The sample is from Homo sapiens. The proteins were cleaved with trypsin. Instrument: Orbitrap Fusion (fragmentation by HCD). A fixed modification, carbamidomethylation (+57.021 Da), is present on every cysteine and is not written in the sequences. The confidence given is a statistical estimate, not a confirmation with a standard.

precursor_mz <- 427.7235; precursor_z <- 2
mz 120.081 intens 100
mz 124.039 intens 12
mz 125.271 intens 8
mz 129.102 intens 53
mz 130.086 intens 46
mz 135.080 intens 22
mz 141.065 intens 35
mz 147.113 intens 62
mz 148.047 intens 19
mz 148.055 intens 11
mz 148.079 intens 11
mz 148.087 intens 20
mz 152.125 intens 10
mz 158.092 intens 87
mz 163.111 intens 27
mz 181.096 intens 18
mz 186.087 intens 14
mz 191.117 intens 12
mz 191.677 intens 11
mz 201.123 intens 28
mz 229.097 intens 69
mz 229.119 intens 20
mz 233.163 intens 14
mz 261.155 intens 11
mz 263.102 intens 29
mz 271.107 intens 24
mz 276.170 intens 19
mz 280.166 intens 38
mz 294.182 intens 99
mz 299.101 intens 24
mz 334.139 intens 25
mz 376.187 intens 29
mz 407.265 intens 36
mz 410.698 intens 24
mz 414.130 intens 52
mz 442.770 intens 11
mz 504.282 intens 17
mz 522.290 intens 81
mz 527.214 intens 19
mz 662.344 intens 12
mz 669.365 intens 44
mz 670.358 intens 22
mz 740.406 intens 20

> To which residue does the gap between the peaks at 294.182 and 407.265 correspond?
The residue mass of leucine or isoleucine (L/I) is 113.084, which matches the gap of 113.083.

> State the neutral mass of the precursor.
A neutral mass of 853.432 Da follows from (m/z − 1.00728) × 2.

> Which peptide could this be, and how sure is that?
NAFDLFK
Chance of being right: 0.99

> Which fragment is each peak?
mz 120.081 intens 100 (imm F)
mz 124.039 intens 12 (unknown)
mz 125.271 intens 8 (unknown)
mz 129.102 intens 53 (y(1)-H2O)
mz 130.086 intens 46 (y(1)-NH3)
mz 135.080 intens 22 (unknown)
mz 141.065 intens 35 (unknown)
mz 147.113 intens 62 (y(1))
mz 148.047 intens 19 (unknown)
mz 148.055 intens 11 (unknown)
mz 148.079 intens 11 (unknown)
mz 148.087 intens 20 (unknown)
mz 152.125 intens 10 (unknown)
mz 158.092 intens 87 (a(2))
mz 163.111 intens 27 (unknown)
mz 181.096 intens 18 (unknown)
mz 186.087 intens 14 (b(2))
mz 191.117 intens 12 (unknown)
mz 191.677 intens 11 (unknown)
mz 201.123 intens 28 (internal DL-CO)
mz 229.097 intens 69 (unknown)
mz 229.119 intens 20 (internal DL)
mz 233.163 intens 14 (unknown)
mz 261.155 intens 11 (unknown)
mz 263.102 intens 29 (internal FD)
mz 271.107 intens 24 (unknown)
mz 276.170 intens 19 (y(2)-H2O)
mz 280.166 intens 38 (unknown)
mz 294.182 intens 99 (y(2))
mz 299.101 intens 24 (unknown)
mz 334.139 intens 25 (internal AFD)
mz 376.187 intens 29 (internal FDL)
mz 407.265 intens 36 (y(3))
mz 410.698 intens 24 (unknown)
mz 414.130 intens 52 (unknown)
mz 442.770 intens 11 (unknown)
mz 504.282 intens 17 (y(4)-H2O)
mz 522.290 intens 81 (y(4))
mz 527.214 intens 19 (unknown)
mz 662.344 intens 12 (unknown)
mz 669.365 intens 44 (y(5))
mz 670.358 intens 22 (unknown)
mz 740.406 intens 20 (unknown)

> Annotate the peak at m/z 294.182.
It is y(2) at m/z 294.182: the last 2 residues (FK), charge 1+.